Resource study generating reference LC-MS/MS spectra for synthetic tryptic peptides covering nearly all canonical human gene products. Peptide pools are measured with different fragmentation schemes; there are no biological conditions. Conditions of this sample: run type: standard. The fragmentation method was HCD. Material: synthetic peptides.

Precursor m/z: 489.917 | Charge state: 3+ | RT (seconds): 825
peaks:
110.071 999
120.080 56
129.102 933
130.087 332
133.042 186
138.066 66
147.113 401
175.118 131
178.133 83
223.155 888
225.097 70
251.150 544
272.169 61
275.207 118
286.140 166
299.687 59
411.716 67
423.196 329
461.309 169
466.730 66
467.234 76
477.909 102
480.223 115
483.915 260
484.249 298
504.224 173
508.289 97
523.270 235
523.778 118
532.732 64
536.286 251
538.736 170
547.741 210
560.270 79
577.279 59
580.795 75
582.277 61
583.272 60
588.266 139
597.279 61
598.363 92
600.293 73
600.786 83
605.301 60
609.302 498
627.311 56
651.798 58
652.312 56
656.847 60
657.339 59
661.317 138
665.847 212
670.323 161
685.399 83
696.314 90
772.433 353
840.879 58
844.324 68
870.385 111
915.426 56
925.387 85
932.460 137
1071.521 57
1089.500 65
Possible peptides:
#1 HIGDLC(+57.02)SSHSVKK (prob. 99%)
Calculated monoisotopic mass: 1466.7300 Da
Matched intensity: 84%
Backbone bonds with an ion: 12 of 12
Neutral mass: 1466.729 Da
Residues the ladder does not order: none
Identified fragments: y1 = 147.11, y2 = 275.21, y4 = 461.31, y5 = 598.36, y5^2 = 299.69, y6 = 685.40, y7 = 772.43, y8 = 932.46, y8^2 = 466.73, y9^2 = 523.27, y10^2 = 580.80, y11^2 = 609.30, y12^2 = 665.85, b2 = 251.15, b4 = 423.20, b5 = 536.29, b6 = 696.31, b8 = 870.39, b9^2 = 504.22, b10^2 = 547.74, b11^2 = 597.28, b12^2 = 661.32, y1-H2O = 129.10, y1-NH3 = 130.09, y8-NH3 = 915.43, y11-H2O^2 = 600.29, y11-NH3^2 = 600.79, y12-H2O^2 = 656.85, y12-NH3^2 = 657.34, b10-H2O^2 = 538.74, b11-H2O^2 = 588.27, b12-H2O^2 = 652.31, a2 = 223.16, a5 = 508.29, precursor-H2O^3 = 483.92, precursor-NH3^3 = 484.25, internal SH = 225.10, internal IGD = 286.14, immonium H = 110.07, immonium C(cam) = 133.04, y8^2 M+1 = 467.23